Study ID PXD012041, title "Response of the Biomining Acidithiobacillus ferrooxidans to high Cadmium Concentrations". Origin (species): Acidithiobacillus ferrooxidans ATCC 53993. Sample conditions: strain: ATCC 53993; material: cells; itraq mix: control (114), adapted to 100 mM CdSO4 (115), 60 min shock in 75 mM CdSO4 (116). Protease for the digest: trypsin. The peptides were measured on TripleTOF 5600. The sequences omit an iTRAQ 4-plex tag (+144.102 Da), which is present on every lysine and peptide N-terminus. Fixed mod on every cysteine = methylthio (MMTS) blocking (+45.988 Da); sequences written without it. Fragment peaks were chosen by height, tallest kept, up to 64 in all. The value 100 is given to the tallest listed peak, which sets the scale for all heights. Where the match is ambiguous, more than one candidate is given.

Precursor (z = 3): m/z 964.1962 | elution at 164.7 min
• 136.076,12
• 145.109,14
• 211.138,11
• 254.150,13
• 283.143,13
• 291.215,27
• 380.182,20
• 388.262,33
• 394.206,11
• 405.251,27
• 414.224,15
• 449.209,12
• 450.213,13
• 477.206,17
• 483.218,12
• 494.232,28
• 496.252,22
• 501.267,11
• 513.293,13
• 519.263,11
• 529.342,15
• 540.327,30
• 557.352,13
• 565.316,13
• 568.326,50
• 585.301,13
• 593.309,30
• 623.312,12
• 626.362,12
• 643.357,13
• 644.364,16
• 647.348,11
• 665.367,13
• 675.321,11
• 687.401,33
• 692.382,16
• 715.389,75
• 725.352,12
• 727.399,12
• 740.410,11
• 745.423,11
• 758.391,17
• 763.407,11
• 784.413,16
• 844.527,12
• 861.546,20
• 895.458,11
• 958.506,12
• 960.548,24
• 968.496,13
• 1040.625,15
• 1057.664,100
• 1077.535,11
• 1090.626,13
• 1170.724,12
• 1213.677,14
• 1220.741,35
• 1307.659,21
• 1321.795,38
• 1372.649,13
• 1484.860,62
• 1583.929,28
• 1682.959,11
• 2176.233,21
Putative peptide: LFYFPPGQNVVYTYPVGIFRPK - 0.99
PTMs: only the fixed ones | Monoisotopic mass: 2889.5825 Da | Matched intensity: 56% | Cleavages seen: 11 of 21 | Source protein: L,D-transpeptidase (DN052_06305, A0A2W1K878) | Taxon: Acidithiobacillus ferrooxidans | Order not fixed by the main ion series: L1-Y3, P5-N9, P15-V16, G17-R20
Annotation: y1 = 291.215; y2 = 388.262; y6 = 861.546; y8 = 1057.664; y8^2 = 529.342; y9 = 1220.741; y10 = 1321.795; y11 = 1484.860; y12 = 1583.929; y13 = 1682.959; y18 = 2176.233; b3 = 568.326; b4 = 715.389; y6-17 = 844.527; y8-17 = 1040.625; b8-17 = 1077.535; a3 = 540.327; a4 = 687.401; int PVG = 254.150; int PGQ = 283.143; int PGQNV = 496.252; int PPGQNV = 593.309; imm Y = 136.076; intact tag = 145.109